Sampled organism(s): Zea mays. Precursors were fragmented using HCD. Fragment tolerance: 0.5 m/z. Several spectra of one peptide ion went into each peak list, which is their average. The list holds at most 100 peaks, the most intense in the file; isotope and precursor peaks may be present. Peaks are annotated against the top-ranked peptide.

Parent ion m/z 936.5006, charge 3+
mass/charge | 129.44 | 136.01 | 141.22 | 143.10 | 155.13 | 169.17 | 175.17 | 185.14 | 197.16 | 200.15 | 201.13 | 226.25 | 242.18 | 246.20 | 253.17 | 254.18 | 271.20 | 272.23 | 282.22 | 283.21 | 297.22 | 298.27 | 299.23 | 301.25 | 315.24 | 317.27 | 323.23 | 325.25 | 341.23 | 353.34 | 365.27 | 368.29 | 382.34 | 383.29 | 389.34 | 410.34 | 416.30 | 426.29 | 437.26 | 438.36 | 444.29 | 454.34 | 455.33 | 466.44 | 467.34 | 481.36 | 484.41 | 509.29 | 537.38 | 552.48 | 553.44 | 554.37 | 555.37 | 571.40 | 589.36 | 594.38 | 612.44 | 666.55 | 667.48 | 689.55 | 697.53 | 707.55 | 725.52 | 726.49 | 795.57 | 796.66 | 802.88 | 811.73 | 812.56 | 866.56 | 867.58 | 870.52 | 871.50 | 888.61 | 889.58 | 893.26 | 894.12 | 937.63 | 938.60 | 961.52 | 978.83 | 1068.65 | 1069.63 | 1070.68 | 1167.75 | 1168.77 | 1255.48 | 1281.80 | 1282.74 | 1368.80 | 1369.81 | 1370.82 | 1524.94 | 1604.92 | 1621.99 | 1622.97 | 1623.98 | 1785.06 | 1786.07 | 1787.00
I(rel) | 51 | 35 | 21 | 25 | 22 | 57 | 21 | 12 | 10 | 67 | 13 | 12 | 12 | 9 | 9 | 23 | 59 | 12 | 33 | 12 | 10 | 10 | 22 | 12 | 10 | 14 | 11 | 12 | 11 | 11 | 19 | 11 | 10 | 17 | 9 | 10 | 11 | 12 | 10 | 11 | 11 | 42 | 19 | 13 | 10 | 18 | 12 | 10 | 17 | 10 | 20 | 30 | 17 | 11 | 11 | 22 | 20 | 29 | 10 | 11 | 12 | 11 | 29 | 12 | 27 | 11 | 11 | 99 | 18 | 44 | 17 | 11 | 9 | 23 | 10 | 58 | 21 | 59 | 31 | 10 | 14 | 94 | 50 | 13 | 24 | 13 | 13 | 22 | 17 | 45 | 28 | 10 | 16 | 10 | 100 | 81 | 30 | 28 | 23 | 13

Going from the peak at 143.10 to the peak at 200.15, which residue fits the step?
The step is 57.05; glycine (G) has residue mass 57.02 and matches it.

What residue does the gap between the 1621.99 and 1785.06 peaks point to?
For a gap of 163.07, the match is tyrosine (Y), with residue mass 163.06.

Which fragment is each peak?
immonium Y 136.01
b2 143.10
y1 175.17
b3 200.15
y2 246.20
b4 299.23
y3 317.27
a5 368.29
y4 454.34
y15^3 509.29
a7 552.48
y5 553.44
y6 666.55
y6 isotope 667.48
y14-18^2 725.52
y7 795.57
y7 isotope 796.66
y16^2 811.73
y8 866.56
y8 isotope 867.58
b19^2 or y26^3 870.52
y17^2 893.26
y10 1068.65
y10 isotope 1069.63
y11 1167.75
y25^2 1255.48
y12 1281.80
y12 isotope 1282.74
y13 1368.80
y13 isotope 1369.81
y15 1524.94
y16-17 1604.92
y16 1621.99
y16 isotope 1622.97
y17 1785.06
y17 isotope 1786.07

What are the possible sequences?
1. AAGVPAITTAGIYPGVSNVMAAELVHAAR, 0.99

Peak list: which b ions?
b2, b3 and b4.

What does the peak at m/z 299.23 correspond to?
The annotation at m/z 299.23 is b4, which stands for the first 4 residues (AAGV), charge 1+.

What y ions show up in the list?
y1, y2, y3, y4, y5, y6, y7, y8, y10, y11, y12, y13, y15, y16, y17 and y25.